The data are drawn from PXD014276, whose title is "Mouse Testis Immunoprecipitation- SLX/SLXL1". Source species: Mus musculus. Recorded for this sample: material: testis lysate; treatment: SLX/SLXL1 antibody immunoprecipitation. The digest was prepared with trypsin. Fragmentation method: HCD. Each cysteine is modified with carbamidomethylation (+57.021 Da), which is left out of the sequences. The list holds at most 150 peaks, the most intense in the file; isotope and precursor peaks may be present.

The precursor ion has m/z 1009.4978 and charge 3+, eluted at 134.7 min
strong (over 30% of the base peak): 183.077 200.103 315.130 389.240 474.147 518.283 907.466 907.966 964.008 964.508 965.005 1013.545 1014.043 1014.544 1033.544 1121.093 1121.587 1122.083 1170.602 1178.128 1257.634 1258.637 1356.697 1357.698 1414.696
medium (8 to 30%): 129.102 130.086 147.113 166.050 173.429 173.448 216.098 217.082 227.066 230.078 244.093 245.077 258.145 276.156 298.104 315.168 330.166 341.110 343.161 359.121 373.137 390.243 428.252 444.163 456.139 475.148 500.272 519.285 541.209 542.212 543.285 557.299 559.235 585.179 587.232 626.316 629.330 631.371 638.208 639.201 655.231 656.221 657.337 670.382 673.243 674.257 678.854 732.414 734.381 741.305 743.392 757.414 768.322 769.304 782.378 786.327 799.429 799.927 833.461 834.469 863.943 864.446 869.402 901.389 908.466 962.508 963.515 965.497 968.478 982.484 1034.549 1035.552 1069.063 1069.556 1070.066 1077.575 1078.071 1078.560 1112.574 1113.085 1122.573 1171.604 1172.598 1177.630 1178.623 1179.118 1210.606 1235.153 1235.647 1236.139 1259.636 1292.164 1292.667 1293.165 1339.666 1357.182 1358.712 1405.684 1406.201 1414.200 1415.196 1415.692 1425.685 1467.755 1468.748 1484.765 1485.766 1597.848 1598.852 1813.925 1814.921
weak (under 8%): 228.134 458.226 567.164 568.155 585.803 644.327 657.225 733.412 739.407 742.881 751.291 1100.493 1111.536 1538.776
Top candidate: AQDENDLSQVLSELQVSHAETTLELEK (firm, 99%)
Theoretical neutral mass: 3025.4728 Da; Order not shown by the fragments: A1-Q2
Fragment ions:
129.102	y1-H2O
130.086	y1-NH3
147.113	y1
183.077	b2-NH3
200.103	b2
216.098	SQ internal
217.082	SE internal
227.066	DE-H2O internal
228.134	QV internal
230.078	ND internal
244.093	QD internal
245.077	DE internal
258.145	y2-H2O
276.156	y2
298.104	b3-NH3
315.130	b3
315.168	SQV internal
330.166	LSE internal
341.110	DEN-H2O internal
343.161	NDL internal
359.121	DEN internal
373.137	QDE internal
389.240	y3
390.243	y3 13C
428.252	LSQV internal
458.226	SELQ internal
474.147	DEND internal
475.148	DEND internal 13C
500.272	y4-H2O
518.283	y4
519.285	y4 13C
585.803	y10 2+
631.371	y5
655.231	b6-H2O
656.221	b6-NH3
657.225	b6-NH3 13C
673.243	b6
678.854	y12 2+
732.414	y6
733.412	y6 13C
742.881	y13 2+
768.322	b7-H2O
769.304	b7-NH3
786.327	b7
799.429	y14 2+
799.927	y14 2+ 13C
833.461	y7
834.469	y7 13C
863.943	y15 2+
864.446	y15 2+ 13C
907.466	y16 2+
907.966	y16 2+ 13C
908.466	y16 2+ 13C2
962.508	y8
963.515	y8 13C
964.008	y17 2+
964.508	y17 2+ 13C
965.005	y17 2+ 13C2
1013.545	y18 2+
1014.043	y18 2+ 13C
1014.544	y18 2+ 13C2
1033.544	y9
1034.549	y9 13C
1035.552	y9 13C2
1069.063	y19-NH3 2+
1069.556	y19-NH3 2+ 13C
1070.066	y19-NH3 2+ 13C2
1077.575	y19 2+
1078.071	y19 2+ 13C
1100.493	b10
1112.574	y20-NH3 2+
1113.085	y20-NH3 2+ 13C
1121.093	y20 2+
1121.587	y20 2+ 13C
1122.083	y20 2+ 13C2
1170.602	y10
1171.604	y10 13C
1172.598	y10 13C2
1177.630	y21 2+
1178.128	y21 2+ 13C
1178.623	y21 2+ 13C2
1179.118	y21 2+ 13C3
1235.153	y22 2+
1235.647	y22 2+ 13C
1236.139	y22 2+ 13C2
1257.634	y11
1258.637	y11 13C
1259.636	y11 13C2
1292.164	y23 2+
1292.667	y23 2+ 13C
1293.165	y23 2+ 13C2
1339.666	y12-NH3
1356.697	y12
1357.698	y12 13C
1358.712	y12 13C2
1405.684	y25-NH3 2+
1414.200	y25 2+
1414.696	y25 2+ 13C
1415.196	y25 2+ 13C2
1415.692	y25 2+ 13C3
1484.765	y13
1485.766	y13 13C
1597.848	y14
1598.852	y14 13C
1813.925	y16
1814.921	y16 13C